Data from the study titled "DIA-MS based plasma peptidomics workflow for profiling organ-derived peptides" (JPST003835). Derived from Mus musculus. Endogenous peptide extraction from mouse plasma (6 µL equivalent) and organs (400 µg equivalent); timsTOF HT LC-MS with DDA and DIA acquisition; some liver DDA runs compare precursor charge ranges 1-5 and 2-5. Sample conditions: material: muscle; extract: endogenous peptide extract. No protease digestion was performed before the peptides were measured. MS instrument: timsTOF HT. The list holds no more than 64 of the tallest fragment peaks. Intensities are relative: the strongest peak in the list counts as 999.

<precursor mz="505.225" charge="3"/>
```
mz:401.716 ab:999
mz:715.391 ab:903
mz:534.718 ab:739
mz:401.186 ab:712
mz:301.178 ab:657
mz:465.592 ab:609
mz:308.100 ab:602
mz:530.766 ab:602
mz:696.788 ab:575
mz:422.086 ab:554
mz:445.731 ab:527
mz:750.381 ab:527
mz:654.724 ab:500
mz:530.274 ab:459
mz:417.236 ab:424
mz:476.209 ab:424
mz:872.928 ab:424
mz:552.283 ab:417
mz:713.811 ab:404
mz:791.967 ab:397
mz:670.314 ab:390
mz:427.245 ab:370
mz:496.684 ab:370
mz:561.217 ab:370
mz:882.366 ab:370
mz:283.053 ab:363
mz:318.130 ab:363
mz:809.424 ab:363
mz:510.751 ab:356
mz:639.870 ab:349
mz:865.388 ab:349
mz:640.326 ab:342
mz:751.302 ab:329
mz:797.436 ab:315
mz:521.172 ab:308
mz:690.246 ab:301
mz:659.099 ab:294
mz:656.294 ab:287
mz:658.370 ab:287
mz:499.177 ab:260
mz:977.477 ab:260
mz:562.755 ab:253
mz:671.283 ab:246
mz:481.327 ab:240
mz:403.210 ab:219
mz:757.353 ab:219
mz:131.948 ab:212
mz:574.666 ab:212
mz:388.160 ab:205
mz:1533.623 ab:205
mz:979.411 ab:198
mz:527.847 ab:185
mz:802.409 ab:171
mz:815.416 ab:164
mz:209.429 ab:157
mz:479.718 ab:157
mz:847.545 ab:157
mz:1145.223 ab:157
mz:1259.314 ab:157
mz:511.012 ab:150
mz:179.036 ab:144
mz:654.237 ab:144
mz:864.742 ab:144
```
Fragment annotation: 301.178 y5^2; 658.370 y6 +G; 715.391 y7 +G; 401.716 y8^2 +S; 561.217 b6-CH4SO
Proposed sequence: SSSEM(+15.99)SSSGGHFGLK (90%)
PTMs: oxidation on M5
Formula: C61H96N18O25S
Bond coverage: 4 of 14
Protein's organism: Mus musculus
Observed mass: 1512.653 Da